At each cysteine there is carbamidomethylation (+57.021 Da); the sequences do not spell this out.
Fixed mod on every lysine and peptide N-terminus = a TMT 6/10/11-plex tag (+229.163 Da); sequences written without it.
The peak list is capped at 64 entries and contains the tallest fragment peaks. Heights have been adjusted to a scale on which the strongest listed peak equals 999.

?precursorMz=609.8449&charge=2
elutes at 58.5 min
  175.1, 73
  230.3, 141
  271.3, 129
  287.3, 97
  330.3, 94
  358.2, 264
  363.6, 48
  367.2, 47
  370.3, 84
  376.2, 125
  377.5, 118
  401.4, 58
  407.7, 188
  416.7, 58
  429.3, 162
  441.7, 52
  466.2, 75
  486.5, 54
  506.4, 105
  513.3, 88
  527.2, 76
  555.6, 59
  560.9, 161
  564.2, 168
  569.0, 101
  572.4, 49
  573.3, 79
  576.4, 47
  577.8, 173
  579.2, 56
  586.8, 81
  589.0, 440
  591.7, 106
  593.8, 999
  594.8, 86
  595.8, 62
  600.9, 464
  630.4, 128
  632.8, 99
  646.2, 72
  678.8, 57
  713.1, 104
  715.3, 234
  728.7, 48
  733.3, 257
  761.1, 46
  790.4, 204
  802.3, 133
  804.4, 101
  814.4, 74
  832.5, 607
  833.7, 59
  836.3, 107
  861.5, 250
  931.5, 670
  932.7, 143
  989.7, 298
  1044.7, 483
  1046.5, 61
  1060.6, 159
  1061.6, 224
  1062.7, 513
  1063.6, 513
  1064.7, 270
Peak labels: 175.1 (y1) | 287.3 (b1 or y5²⁺) | 330.3 (a2) | 358.2 (b2) | 370.3 (y3-NH3) | 401.4 (a3) | 429.3 (b3) | 486.5 (y4) | 573.3 (y5) | 600.9 (prec-H2O²⁺) | 630.4 (y6) | 646.2 (b5) | 715.3 (b6-H2O) | 733.3 (b6) | 790.4 (y7) | 804.4 (a7) | 814.4 (b7-H2O) | 832.5 (b7) | 833.7 (b7+i) | 861.5 (y8) | 931.5 (b8) | 1044.7 (b9)
Proposed sequence: GAACGSVVLR - 99%
Modifications: only the fixed ones | Elemental formula: C48[13C]4H92N15[15N]O15S | Mass error: -0.1 ppm | Share of listed intensity explained: 41% | Precursor neutral mass: 1217.675 Da

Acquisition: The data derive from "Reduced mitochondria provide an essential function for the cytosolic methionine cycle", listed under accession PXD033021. Taxon: Paratrimastix pyriformis. Experimental condition: material: cells; tmt channels: differential centrifugation subcellular fractions (LOPIT). The digestion used trypsin. Acquisition: CID on Orbitrap Fusion. Expect fragment mass errors of up to 0.5 m/z.